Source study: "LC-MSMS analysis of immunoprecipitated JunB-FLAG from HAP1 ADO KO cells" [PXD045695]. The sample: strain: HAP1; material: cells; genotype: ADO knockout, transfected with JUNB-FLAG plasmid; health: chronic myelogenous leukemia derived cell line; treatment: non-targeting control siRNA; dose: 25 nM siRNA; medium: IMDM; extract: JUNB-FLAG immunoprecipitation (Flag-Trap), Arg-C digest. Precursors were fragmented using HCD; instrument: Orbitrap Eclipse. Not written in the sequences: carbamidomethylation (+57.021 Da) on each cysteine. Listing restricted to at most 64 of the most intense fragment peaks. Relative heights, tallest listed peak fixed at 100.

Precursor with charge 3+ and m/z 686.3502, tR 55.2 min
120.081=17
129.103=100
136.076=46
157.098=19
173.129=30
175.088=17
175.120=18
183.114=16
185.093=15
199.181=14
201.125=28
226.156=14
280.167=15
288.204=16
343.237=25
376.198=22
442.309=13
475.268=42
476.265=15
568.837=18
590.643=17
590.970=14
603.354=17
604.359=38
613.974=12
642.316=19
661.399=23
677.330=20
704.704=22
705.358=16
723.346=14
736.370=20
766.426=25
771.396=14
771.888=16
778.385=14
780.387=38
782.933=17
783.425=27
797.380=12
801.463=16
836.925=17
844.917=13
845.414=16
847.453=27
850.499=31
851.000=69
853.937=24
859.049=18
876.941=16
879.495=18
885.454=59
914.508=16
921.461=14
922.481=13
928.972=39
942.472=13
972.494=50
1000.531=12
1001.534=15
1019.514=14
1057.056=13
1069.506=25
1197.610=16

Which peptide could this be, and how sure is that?
#1 ISSPLFNTKQYTMELER [0.99]

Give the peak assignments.
y1 (175.12) | y5 (677.33) | y6 (778.39) | y8 (1069.51) | y9 (1197.61) | y12^2 (780.39) | y13^2 (836.93) | y14^2 (885.45) | y14^3 (590.64) | y15^2 (928.97) | y16^2 (972.49) | b2 (201.13) | y14-17^2 (876.94) | b2-18 (183.11) | a2 (173.13) | imm(F) (120.08) | imm(Y) (136.08)